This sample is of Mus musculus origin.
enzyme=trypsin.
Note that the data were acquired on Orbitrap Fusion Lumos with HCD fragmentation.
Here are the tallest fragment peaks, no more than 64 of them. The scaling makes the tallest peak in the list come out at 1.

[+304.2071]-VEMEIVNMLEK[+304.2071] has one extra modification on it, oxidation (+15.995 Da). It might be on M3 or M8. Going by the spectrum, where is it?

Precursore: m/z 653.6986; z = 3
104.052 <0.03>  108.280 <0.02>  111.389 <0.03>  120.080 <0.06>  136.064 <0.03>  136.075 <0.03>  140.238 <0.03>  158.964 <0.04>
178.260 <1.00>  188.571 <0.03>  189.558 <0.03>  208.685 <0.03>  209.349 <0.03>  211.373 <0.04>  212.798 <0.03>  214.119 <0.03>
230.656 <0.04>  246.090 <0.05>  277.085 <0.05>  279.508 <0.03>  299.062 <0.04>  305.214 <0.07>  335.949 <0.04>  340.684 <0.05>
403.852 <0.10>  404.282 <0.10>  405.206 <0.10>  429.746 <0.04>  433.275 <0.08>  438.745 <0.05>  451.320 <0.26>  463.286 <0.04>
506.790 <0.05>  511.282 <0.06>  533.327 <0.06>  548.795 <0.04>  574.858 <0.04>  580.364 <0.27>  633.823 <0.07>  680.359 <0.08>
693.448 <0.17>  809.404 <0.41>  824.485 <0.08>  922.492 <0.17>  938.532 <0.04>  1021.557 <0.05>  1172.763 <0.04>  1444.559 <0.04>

b4 at 809.404, y4 at 824.485 and b5 at 922.492: consistent with M3, not with M8. [+304.2071]-VEM[+15.9949]EIVNMLEK[+304.2071], modified at M3.

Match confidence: 0.99
Annotated peaks:
imm(M)	104.052
tag ion	305.214
b1	404.282
y1	451.320
b2	533.327
y2	580.364
b3	680.359
y3	693.448
b4	809.404
y4	824.485
b5	922.492
y5	938.532
b6	1021.557